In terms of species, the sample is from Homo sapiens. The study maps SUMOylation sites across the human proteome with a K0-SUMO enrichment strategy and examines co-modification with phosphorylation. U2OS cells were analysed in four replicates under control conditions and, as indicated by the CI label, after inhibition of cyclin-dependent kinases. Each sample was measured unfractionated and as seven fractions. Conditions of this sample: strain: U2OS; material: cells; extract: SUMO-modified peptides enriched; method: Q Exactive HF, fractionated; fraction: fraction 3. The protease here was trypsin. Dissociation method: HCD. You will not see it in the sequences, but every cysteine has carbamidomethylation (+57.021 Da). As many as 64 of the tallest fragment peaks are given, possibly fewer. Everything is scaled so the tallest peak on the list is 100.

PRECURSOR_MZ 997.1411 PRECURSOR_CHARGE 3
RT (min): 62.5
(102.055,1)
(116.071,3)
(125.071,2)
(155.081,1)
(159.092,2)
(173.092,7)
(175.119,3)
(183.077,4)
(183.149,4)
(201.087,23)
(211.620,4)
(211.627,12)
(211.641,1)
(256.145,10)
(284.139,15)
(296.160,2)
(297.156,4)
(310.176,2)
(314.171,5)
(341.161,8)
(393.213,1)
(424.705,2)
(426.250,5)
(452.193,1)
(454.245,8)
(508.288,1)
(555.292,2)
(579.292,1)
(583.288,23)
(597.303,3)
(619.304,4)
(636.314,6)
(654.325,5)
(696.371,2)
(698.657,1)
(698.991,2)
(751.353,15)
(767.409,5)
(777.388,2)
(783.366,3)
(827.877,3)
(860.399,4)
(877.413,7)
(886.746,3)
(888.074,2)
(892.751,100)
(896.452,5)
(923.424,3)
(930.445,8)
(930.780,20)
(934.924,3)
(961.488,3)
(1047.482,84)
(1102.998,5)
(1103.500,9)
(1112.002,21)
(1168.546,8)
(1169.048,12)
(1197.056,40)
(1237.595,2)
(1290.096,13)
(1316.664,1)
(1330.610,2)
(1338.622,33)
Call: EALPWGLEPQDVQSSDEMRSPEGYLR, 99%
Mods: none; Chemical formula: C129H197N35O45S; Calculated mass: 2988.3924 Da; Mass error: +3.0 ppm; Explained intensity: 85%; Bond coverage: 13 of 25; Measured neutral mass: 2988.401 Da; Stretches of unproven order: E1-A2, P9-Q10, Q13-D16, E17-E22, G23-L25
Peaks accounted for: 102.055 -> a1 | 159.092 -> imm W | 173.092 -> a2 | 175.119 -> y1 | 183.077 -> b2-H2O | 201.087 -> b2 | 256.145 -> internal PW-CO | 284.139 -> internal PW | 296.160 -> b3-H2O | 314.171 -> b3 | 341.161 -> internal PWG | 393.213 -> b4-H2O | 454.245 -> internal LPWG | 508.288 -> y4 | 579.292 -> b5-H2O | 583.288 -> internal PWGLE | 597.303 -> b5 | 619.304 -> y10²⁺ | 636.314 -> b6-H2O | 654.325 -> b6 | 767.409 -> b7 | 827.877 -> y14²⁺ | 877.413 -> y15²⁺ | 892.751 -> y23³⁺ | 896.452 -> b8 | 930.445 -> y24³⁺ | 930.780 -> y24³⁺ M+1 | 934.924 -> y16²⁺ | 1047.482 -> y18²⁺ | 1102.998 -> y19-H2O²⁺ | 1103.500 -> y19-NH3²⁺ | 1112.002 -> y19²⁺ | 1168.546 -> y20²⁺ | 1169.048 -> y20²⁺ M+1 | 1197.056 -> y21²⁺ | 1237.595 -> y10 | 1290.096 -> y22²⁺ | 1338.622 -> y23²⁺